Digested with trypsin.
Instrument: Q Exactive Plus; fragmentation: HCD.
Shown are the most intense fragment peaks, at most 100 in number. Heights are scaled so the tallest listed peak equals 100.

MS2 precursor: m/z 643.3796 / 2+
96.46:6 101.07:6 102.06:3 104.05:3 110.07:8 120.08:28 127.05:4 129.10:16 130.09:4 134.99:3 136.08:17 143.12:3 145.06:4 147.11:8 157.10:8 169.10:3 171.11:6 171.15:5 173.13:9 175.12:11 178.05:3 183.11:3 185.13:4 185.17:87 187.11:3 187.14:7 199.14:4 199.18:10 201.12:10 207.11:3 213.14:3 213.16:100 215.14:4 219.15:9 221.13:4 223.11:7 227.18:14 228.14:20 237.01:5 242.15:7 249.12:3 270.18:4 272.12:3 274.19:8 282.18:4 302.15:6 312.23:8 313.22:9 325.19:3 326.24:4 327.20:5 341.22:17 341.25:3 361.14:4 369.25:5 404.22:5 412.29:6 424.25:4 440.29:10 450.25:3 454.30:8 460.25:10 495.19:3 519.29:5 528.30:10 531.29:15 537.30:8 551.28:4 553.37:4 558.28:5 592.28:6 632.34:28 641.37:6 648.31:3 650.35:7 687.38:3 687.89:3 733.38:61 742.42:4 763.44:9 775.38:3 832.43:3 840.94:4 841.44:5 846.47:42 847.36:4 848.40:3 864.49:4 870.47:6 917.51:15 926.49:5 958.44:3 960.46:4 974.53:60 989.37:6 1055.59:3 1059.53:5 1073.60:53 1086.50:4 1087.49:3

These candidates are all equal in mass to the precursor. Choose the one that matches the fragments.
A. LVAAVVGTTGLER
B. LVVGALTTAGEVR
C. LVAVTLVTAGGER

Which one? B, LVVGALTTAGEVR.

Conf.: 0.99
Matched peaks: 213.16 = b2+ | 185.17 = a2+ | 733.38 = y7+ | 974.53 = y10+ | 1073.60 = y11+ | 846.47 = y8+ | 632.34 = y6+ | 228.14 = int VGA | 341.22 = int VGAL | 129.10 = int VG-CO | 531.29 = y5+ | 917.51 = y9+ | 175.12 = y1+ | 460.25 = y4+ | 528.30 = y11-H2O++ | 440.29 = b5+ | 274.19 = y2+ | 537.30 = y11++ | 312.23 = b3+ | 157.10 = int VG | 242.15 = int GAL | 187.14 = int LT-CO | 412.29 = a5+ | 327.20 = int VVGA | 171.15 = int VV-CO | 369.25 = b4+ | 553.37 = b6+ | 199.14 = int VV | 185.13 = int AL | 215.14 = int LT | 341.25 = a4+ | 102.06 = immonium E | 1055.59 = y11-H2O+ | 450.25 = y9-H2O++